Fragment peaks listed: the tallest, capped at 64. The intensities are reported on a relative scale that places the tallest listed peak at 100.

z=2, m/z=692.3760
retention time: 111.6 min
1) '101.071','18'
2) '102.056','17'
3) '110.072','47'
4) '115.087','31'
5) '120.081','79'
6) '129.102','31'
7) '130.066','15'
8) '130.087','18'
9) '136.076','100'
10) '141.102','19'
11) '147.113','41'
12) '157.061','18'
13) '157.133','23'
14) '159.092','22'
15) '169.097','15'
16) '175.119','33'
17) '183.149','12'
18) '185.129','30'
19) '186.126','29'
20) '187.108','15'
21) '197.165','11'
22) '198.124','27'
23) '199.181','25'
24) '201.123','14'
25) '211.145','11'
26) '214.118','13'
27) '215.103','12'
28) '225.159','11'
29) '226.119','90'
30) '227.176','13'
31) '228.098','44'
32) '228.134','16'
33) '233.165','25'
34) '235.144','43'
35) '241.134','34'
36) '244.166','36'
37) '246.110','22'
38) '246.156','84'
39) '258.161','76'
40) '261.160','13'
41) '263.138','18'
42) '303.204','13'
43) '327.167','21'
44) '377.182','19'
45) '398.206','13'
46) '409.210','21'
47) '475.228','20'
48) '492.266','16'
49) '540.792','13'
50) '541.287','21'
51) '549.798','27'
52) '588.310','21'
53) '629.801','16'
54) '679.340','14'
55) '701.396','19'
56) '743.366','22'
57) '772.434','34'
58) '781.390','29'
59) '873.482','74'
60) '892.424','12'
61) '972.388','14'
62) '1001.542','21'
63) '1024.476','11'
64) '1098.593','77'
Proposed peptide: WVPQTALLNDAR
Certainty: near certain
Elemental formula: C62H98N18O18
Precursor mass error: +4.9 ppm
Matched intensity: 34%
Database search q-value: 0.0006
Source protein: UDP-glucuronosyltransferase (ugt-25, P91039)
Location: 356-367
Precursor neutral mass: 1382.737 Da
Ion assignments:
y1 +R: 175.119
y2 +A: 246.156
y4 +ND: 475.228
y5 +L: 588.310
y6 +L: 701.396
y7 +A: 772.434
y8 +T: 873.482
y9 +Q: 1001.542
y10 +P: 1098.593
y10(2+): 549.798
y9-18(2+): 492.266
y10-18(2+): 540.792
y10-17(2+): 541.287
a2: 258.161
int. PQT: 327.167
int. PQTA: 398.206
imm. Q: 101.071
imm. W: 159.092

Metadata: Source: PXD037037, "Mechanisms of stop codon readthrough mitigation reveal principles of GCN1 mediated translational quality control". The study covers Caenorhabditis elegans and Homo sapiens. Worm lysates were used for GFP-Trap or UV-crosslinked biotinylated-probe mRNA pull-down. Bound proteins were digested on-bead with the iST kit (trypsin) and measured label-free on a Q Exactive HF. Protease for the digest: trypsin. Spectra from Q Exactive HF, fragmentation method HCD.